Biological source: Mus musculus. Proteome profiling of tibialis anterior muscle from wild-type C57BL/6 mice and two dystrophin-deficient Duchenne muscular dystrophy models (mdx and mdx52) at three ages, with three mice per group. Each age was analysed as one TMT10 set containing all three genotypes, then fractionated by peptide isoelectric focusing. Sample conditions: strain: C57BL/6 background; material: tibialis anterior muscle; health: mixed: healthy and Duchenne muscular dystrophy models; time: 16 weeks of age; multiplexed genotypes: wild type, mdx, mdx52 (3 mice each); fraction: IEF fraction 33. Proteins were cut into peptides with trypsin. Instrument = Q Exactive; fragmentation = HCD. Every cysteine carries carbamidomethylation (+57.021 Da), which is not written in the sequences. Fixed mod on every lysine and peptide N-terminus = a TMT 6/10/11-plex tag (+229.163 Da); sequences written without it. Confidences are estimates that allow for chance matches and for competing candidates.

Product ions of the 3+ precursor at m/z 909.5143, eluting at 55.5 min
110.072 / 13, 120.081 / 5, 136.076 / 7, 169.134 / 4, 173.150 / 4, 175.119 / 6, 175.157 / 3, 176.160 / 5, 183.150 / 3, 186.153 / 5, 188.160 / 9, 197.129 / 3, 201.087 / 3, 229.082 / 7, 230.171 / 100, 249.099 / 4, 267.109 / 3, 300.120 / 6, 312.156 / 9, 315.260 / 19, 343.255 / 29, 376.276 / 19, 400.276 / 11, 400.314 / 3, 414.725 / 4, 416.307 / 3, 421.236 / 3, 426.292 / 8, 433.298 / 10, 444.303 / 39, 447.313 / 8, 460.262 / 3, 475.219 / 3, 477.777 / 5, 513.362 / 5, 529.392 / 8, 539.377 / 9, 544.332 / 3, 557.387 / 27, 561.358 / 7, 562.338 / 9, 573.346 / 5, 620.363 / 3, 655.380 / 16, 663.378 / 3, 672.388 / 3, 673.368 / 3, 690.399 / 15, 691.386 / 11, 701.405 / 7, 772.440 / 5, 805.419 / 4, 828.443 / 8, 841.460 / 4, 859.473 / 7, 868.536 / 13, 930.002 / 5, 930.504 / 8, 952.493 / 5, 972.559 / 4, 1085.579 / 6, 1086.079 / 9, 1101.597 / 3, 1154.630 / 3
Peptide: no peptide assigned